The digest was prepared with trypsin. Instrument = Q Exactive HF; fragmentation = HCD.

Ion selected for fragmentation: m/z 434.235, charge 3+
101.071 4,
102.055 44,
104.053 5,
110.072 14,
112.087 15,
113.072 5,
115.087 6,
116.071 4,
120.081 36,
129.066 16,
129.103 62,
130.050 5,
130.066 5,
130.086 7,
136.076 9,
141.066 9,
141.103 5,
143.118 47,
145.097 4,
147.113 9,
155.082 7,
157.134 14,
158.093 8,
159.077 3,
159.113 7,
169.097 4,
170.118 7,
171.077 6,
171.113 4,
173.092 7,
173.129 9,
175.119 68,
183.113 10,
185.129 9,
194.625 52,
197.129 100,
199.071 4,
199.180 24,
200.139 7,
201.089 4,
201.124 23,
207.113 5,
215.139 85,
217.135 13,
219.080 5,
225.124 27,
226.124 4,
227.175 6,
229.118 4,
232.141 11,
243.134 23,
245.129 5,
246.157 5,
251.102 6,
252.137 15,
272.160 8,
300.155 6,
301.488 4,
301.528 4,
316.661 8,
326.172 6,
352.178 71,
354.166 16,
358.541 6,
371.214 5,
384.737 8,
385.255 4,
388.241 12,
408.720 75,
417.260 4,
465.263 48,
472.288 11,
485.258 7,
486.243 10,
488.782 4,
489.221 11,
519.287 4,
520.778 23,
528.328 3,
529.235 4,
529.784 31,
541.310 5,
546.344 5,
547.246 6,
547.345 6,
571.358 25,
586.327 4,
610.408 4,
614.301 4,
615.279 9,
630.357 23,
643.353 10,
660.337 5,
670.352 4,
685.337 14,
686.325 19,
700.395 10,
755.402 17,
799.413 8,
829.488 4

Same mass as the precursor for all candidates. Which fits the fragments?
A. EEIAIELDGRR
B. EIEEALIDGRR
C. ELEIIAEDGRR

ELEIIAEDGRR, labeled C. Series b and y, matched ions: 7 for A, 9 for B and 12 for C.

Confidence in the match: 99%
Fragment annotation: 175.119: y(1) | 388.241: y(3) | 194.625: y(3)(2+) | 252.137: y(4)(2+) | 316.661: y(5)(2+) | 352.178: y(6)(2+) | 408.720: y(7)(2+) | 465.263: y(8)(2+) | 529.784: y(9)(2+) | 586.327: y(10)(2+) | 243.134: b(2) | 485.258: b(4) | 158.093: y(1)-NH3 | 371.214: y(3)-NH3 | 486.243: y(4)-NH3 | 614.301: y(5)-H2O | 685.337: y(6)-H2O | 686.325: y(6)-NH3 | 799.413: y(7)-NH3 | 520.778: y(9)-H2O(2+) | 225.124: b(2)-H2O | 354.166: b(3)-H2O | 102.055: a(1) | 215.139: a(2) | 157.134: internal IA-CO | 173.092: internal AE-CO | 185.129: internal IA | 199.180: internal II-CO | 201.089: internal AE | 227.175: internal II | 112.087: imm R-NH3